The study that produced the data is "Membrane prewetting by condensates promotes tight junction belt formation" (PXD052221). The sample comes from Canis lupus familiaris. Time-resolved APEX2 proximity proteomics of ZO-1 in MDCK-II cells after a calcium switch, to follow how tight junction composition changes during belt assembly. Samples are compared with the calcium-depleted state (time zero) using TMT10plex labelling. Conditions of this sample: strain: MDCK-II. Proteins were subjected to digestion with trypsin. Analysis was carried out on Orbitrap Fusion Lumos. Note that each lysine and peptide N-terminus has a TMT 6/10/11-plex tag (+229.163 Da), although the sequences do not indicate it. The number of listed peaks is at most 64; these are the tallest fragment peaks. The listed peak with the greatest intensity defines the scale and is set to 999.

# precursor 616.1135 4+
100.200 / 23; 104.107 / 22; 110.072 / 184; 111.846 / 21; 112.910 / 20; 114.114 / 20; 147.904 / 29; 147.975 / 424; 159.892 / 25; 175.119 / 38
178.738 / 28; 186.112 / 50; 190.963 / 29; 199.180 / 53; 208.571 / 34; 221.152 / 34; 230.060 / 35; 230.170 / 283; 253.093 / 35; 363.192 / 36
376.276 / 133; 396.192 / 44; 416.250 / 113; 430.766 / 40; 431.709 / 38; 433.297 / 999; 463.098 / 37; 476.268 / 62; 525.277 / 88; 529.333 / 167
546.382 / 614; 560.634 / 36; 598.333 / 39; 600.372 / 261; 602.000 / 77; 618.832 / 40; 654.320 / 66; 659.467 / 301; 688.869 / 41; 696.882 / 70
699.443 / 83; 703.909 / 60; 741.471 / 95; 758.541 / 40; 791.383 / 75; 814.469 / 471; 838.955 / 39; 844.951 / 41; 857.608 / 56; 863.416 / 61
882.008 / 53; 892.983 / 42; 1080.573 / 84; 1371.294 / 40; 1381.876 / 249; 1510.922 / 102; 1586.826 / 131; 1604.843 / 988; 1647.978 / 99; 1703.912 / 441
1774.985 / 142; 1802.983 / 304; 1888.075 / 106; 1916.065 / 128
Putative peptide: WLAVDHEGVRPDVVLLGK
Confidence: 0.99
Not ruled out: none
Molecular formula: C108[13C]8H187N27[15N]2O29
Precursor error: -0.4 ppm
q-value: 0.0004
What each peak is: 110.072 (Imm-H), 230.170 (cleaved tag), 253.093 (DH internal), 376.276 (y1), 416.250 (b1), 433.297 (y2), 476.268 (b6++), 529.333 (b2), 546.382 (y3), 600.372 (b3), 618.832 (b9++), 659.467 (y4), 696.882 (b10++), 699.443 (b4), 758.541 (y5), 814.469 (b5), 857.608 (y6), 882.008 (y14++), 892.983 (b14-H2O++), 1080.573 (b7), 1381.876 (y11), 1510.922 (y12), 1586.826 (b12-H2O), 1604.843 (b12), 1647.978 (y13), 1703.912 (b13), 1774.985 (a14), 1802.983 (b14), 1888.075 (a15), 1916.065 (b15)